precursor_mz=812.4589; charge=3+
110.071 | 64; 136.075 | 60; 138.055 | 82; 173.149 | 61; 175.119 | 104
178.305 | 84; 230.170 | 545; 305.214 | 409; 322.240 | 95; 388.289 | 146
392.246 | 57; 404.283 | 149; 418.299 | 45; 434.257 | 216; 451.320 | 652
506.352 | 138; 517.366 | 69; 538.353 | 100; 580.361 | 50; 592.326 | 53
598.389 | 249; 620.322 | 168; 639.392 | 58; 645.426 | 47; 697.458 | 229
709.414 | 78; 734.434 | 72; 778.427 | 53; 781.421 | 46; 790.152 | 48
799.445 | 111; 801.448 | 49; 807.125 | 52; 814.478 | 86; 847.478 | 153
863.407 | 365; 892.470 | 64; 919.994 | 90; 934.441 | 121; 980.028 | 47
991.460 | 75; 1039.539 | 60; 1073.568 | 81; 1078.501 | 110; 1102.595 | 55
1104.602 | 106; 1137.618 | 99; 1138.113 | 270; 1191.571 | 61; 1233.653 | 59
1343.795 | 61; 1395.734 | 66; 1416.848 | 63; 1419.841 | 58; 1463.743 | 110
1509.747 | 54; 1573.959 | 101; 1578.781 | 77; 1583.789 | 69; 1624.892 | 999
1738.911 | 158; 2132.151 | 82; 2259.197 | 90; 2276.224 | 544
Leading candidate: [TMTpro]-EGEQDAGSLK[TMTpro]DVFK[TMTpro]
ID confidence: near certain
Also possible: n/a
Modifications: a TMTpro tag on the N-terminus, a TMTpro tag on K10 and a TMTpro tag on K14 | Chemical formula: C89[13C]21H178N20[15N]6O34 | Intensity explained: 32% | Backbone bonds with an ion: 10 of 13 | Protein match: Zinc finger CCCH domain-containing protein 4 (Zc3h4, Q6ZPZ3) | Protein positions: 1280-1293 | Protein's organism: Mus musculus | Order not fixed by the main ion series: G2-E3, Q4-D5, K10-D11
Fragment ions: y1 451.320 | whole tag 305.214 | b5 863.407 | y2 598.389 | y3 697.458 | b1 434.257 | b3 620.322 | b11 1738.911 | b6 934.441 | b8 1078.501 | b7 991.460 | b9 1191.571 | a3 592.326

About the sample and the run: Sample source (organism): Mus musculus. Recorded for this sample: strain: C57BL/6J; genotype: wild type; mixed in run: ages 6, 15, 24 and 30 months. Proteins were subjected to digestion with trypsin. Data were collected on Orbitrap Fusion Lumos.